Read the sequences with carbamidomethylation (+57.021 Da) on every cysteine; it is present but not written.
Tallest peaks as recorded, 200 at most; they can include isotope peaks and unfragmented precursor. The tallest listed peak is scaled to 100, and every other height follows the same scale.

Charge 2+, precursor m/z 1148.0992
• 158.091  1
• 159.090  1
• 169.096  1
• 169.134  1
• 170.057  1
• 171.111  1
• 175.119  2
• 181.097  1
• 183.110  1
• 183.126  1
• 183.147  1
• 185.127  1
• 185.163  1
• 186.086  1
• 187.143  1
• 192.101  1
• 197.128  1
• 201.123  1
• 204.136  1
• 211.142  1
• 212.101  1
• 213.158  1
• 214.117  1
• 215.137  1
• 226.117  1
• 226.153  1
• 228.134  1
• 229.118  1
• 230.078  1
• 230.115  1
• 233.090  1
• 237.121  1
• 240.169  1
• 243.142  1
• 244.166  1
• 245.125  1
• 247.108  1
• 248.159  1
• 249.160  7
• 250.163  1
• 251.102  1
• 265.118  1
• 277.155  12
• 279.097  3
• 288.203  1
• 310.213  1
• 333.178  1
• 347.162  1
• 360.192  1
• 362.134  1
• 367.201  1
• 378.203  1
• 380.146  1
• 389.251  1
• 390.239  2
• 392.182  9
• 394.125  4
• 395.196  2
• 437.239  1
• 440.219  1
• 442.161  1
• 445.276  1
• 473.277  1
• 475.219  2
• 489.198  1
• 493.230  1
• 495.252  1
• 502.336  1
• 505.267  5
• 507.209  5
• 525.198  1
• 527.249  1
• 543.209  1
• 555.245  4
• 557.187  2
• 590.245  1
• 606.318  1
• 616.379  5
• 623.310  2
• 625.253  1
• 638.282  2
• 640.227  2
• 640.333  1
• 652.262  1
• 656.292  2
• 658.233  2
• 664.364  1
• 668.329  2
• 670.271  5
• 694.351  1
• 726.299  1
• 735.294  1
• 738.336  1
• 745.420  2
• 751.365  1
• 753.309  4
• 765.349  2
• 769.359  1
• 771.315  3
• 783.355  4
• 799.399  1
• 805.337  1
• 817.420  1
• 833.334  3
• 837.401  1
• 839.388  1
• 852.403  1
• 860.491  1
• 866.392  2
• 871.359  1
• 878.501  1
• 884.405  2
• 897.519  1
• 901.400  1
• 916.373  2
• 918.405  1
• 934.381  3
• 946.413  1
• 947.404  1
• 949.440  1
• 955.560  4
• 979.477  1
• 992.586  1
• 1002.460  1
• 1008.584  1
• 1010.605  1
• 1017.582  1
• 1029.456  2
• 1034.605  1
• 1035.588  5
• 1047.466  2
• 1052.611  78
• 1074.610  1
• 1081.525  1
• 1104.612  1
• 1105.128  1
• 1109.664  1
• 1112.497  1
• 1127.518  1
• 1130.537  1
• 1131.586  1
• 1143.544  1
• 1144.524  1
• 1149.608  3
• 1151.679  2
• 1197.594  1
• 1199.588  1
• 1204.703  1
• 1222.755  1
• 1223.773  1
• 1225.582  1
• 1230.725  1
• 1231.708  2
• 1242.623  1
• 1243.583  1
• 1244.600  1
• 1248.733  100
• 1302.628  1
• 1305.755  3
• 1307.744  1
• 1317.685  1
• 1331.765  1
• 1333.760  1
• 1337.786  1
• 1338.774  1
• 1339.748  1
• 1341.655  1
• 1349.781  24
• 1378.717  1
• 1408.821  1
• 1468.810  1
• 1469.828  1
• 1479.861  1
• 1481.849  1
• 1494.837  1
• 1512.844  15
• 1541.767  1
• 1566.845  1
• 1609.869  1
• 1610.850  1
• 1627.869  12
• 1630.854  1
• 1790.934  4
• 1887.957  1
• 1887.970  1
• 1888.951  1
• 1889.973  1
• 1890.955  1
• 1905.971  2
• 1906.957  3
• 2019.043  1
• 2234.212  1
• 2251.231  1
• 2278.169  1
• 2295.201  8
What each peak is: 175.119 y1, 288.203 y2, 389.251 y3, 502.336 y4, 616.379 y5, 745.420 y6, 955.560 y8, 1052.611 y9, 1151.679 y10, 1248.733 y11, 1349.781 y12, 1512.844 y13, 1627.869 y14, 1790.934 y15, 1905.971 y16, 2019.043 y17, 277.155 b2, 390.239 b3, 505.267 b4, 668.329 b5, 783.355 b6, 946.413 b7, 1047.466 b8, 1144.524 b9, 1243.583 b10, 1906.957 b16, 158.091 y1-NH3, 1034.605 y9-H2O, 1035.588 y9-NH3, 1230.725 y11-H2O, 1231.708 y11-NH3, 1331.765 y12-H2O, 1494.837 y13-H2O, 1609.869 y14-H2O, 1610.850 y14-NH3, 1887.957 y16-H2O, 765.349 b6-H2O, 1029.456 b8-H2O, 1225.582 b10-H2O, 249.160 a2, 640.333 a5, 2295.201 precursor, 169.134 int PV-CO, 197.128 int PV, 201.123 int ID-CO, 211.142 int PL, 228.134 int NL, 229.118 int ID, 237.121 int YT-CO, 247.108 int YT-H2O, 251.102 int DY-CO, 265.118 int YT, 279.097 int DY, 362.134 int DYT-H2O, 380.146 int DYT, 392.182 int YID, 394.125 int DYD, 437.239 int PPLE, 442.161 int YDY, 507.209 int IDYD, 543.209 int YDYT, 555.245 int YIDY, 557.187 int DYDY, 664.364 int PPLENL, 250.163 a2 M+1, 1888.951 y16-H2O M+1
Proposed peptide: LYIDYDYTPVPPLENLTLR (prob. 99%)
Mods: none
Theoretical neutral mass: 2294.1835 Da
Precursor mass error: +0.2 ppm
Precursor neutral mass: 2294.184 Da

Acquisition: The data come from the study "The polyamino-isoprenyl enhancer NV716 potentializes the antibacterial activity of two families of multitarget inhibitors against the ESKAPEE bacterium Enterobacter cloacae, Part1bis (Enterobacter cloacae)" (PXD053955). The sample was prepared from Enterobacter cloacae. Enzyme used for proteolysis: trypsin. The instrument used was Q Exactive Plus. These are deconvoluted peaks, so an ion of higher charge, the precursor included, can appear at its 1+ m/z.